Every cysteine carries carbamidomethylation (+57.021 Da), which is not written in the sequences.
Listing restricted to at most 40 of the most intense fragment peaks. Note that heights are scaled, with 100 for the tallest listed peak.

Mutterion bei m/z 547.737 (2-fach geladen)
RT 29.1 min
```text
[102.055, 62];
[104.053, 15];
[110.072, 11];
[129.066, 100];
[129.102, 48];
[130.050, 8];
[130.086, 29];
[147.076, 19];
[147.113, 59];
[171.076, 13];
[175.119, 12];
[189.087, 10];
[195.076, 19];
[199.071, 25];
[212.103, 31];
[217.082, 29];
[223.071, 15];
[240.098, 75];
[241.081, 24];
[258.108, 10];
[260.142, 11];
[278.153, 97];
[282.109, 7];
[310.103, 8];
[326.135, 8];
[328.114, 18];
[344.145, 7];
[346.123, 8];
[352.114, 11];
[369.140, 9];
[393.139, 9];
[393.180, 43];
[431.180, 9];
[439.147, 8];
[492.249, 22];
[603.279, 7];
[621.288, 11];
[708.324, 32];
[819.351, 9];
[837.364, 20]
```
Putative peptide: EQESEVDMK - 99%
Modified residues: none | Elemental formula: C43H71N11O20S | Share of listed intensity explained: 72% | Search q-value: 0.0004 | Species: Mus musculus
Labelled peaks: 102.06 [a1]; 104.05 [imm. M]; 129.10 [y1-H2O]; 130.09 [y1-NH3]; 147.11 [y1]; 189.09 [internal ES-CO]; 199.07 [internal ES-H2O]; 217.08 [internal ES]; 240.10 [b2-H2O]; 241.08 [b2-NH3]; 258.11 [b2]; 260.14 [y2-H2O]; 278.15 [y2]; 326.14 [internal EVD-H2O]; 328.11 [internal ESE-H2O]; 344.15 [internal EVD]; 346.12 [internal ESE]; 369.14 [b3-H2O]; 393.18 [y3]; 431.18 [internal SEVD]; 492.25 [y4]; 603.28 [y5-H2O]; 621.29 [y5]; 708.32 [y6]; 819.35 [y7-H2O]; 837.36 [y7]

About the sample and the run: Taxon: Mus musculus. Experimental condition: strain: C57BL/6J; material: hippocampus; time: 7 days after status epilepticus induction. Proteins were digested with trypsin. Spectra from Q Exactive.